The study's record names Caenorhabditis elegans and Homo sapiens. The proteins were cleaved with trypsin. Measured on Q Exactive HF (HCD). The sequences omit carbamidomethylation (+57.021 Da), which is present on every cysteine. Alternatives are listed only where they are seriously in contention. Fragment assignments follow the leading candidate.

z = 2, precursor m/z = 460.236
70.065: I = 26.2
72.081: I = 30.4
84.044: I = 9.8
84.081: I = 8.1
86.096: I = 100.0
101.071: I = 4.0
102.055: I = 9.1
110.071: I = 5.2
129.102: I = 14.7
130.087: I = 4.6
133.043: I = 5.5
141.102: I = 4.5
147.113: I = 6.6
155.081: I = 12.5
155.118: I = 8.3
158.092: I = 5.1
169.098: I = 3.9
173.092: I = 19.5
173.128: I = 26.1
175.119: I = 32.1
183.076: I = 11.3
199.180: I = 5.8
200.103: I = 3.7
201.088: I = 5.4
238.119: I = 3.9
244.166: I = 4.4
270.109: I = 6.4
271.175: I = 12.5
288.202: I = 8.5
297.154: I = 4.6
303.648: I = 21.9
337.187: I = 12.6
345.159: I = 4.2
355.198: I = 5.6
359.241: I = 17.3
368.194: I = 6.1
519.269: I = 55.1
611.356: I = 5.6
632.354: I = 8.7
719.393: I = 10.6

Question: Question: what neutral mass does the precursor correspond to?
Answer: The m/z less the proton mass (1.00728), all multiplied by 2, is 918.457 Da.

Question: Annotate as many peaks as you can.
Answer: [(175.119, "y1 +R"), (288.202, "y2 +L"), (359.241, "y3 +A"), (519.269, "y4 +C"), (632.354, "y5 +I"), (719.393, "y6 +S"), (201.088, "b2 +EA"), (158.092, "y1-NH3"), (271.175, "y2-NH3"), (183.076, "b2-H2O"), (270.109, "b3-H2O"), (102.055, "a1"), (173.092, "a2"), (345.159, "int. ICA"), (84.044, "imm. E-H2O"), (86.096, "imm. L/I"), (133.043, "imm. C(cam)")]

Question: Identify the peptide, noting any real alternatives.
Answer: EASICALR, probability 99%

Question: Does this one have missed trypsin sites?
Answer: Zero.

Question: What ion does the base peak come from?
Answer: The ion imm. L/I accounts for m/z 86.096: the immonium ion of leucine or isoleucine.

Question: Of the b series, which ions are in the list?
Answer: b2.

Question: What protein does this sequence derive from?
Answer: Nuclear valosin-containing protein-like (NVL, O15381, Homo sapiens), residues 799 to 806.